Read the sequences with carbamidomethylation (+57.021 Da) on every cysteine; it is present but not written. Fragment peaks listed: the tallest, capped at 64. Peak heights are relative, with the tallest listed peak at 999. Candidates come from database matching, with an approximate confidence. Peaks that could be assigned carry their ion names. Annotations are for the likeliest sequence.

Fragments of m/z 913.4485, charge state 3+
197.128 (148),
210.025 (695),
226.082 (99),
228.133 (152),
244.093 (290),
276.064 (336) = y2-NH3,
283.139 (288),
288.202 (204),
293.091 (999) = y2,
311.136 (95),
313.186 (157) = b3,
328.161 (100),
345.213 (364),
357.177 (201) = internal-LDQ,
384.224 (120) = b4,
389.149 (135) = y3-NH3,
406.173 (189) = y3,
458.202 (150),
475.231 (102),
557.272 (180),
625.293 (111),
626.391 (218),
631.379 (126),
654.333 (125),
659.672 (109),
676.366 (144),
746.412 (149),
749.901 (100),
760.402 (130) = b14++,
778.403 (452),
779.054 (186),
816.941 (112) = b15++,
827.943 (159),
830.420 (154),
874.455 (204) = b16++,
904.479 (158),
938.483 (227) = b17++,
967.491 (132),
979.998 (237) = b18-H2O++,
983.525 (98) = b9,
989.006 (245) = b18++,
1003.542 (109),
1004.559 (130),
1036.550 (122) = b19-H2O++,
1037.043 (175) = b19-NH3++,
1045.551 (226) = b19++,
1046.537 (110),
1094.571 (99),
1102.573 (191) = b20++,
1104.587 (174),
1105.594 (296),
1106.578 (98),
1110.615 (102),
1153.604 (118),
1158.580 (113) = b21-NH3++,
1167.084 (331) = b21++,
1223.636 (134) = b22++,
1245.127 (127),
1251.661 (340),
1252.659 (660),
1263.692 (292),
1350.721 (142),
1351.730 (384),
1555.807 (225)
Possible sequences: {"LAQAKEENVGLHQTLDQTLNELNC": "99%"}
Modified residues: only the fixed ones
Elemental formula: C114H188N34O42S
Error: -3.8 ppm
Intensity explained: 35%
Cleavages seen: 12 of 23
Source protein: Tropomyosin alpha-4 chain (TPM4, P67936)
Residues: 224-247
Measured neutral mass: 2737.324 Da
Specificity: one end was not made by the enzyme

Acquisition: Species: Homo sapiens. Conditions of this sample: material: reconstructed human epidermis. The proteins were cleaved with trypsin. MS used: Q Exactive HF.